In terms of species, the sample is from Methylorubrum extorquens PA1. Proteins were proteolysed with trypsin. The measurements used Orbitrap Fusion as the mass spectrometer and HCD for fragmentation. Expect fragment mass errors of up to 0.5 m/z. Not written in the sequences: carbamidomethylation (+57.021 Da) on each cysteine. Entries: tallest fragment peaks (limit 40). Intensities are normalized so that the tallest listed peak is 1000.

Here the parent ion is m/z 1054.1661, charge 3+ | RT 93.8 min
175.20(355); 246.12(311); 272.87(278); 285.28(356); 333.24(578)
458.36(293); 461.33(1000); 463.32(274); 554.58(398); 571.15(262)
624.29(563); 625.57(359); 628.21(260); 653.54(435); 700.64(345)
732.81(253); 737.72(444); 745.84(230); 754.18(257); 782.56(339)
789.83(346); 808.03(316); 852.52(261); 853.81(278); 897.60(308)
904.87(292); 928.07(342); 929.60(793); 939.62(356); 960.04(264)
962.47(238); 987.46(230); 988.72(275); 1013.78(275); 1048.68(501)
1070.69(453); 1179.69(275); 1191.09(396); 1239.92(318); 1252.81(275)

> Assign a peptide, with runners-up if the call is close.
ARNVIVEFPSYDDALACWNSDLYQSAR
Reliability: almost certain

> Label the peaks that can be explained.
175.20: y1, 246.12: y2, 333.24: y3, 461.33: y4, 554.58: b5, 624.29: y5, 653.54: b6, 700.64: y11^2+, 737.72: y6, 754.18: b13^2+, 782.56: b7, 789.83: b14^2+, 852.52: y7, 929.60: b8, 939.62: y8, 1239.92: y10

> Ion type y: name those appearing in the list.
y1, y2, y3, y4, y5, y6, y7, y8, y10 and y11.